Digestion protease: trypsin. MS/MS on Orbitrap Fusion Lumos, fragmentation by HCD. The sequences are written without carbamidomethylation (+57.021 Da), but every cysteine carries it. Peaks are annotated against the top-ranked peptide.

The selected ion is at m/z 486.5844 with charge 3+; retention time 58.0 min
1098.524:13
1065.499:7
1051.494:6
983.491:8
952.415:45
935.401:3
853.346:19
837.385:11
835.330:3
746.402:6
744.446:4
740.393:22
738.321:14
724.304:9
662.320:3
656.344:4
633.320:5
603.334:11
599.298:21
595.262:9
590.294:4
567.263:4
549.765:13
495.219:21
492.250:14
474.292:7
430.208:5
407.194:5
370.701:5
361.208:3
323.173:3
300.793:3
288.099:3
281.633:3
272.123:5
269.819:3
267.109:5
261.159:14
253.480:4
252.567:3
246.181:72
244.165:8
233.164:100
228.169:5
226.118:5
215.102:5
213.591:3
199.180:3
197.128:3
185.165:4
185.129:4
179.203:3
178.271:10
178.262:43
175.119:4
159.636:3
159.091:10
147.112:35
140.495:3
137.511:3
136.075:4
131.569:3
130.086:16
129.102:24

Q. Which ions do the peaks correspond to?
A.
| m/z | ion |
|---|---|
| 147.112 | y1 +K |
| 246.181 | y2 +V |
| 361.208 | y3 +D |
| 474.292 | y4 +I |
| 603.334 | y5 +E |
| 740.393 | y6 +H |
| 370.701 | y6²⁺ |
| 983.491 | y8 +GW |
| 492.250 | y8²⁺ |
| 1098.524 | y9 +D |
| 549.765 | y9²⁺ |
| 599.298 | y10²⁺ +V |
| 261.159 | b2 +FI |
| 129.102 | y1-H2O |
| 130.086 | y1-NH3 |
| 228.169 | y2-H2O |
| 590.294 | y10-H2O²⁺ |
| 233.164 | a2 |
| 215.102 | internal-VD |
| 267.109 | internal-HE |
| 272.123 | internal-VDG |
| 495.219 | internal-HEID |
| 159.091 | immonium W |

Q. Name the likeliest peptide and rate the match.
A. FIVDGWHEIDVK (very strong)

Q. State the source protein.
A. 3-hydroxyacyl-CoA dehydrogenase (HADH, A0A096NRE4, Papio anubis), residues 307 to 318.

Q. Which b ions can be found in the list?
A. b2.

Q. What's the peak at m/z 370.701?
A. That's y6²⁺ at m/z 370.701, in other words the last 6 residues (HEIDVK), charge 2+.

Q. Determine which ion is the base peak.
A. At m/z 233.164: a2, corresponding to the first 2 residues (FI), charge 1+, minus CO.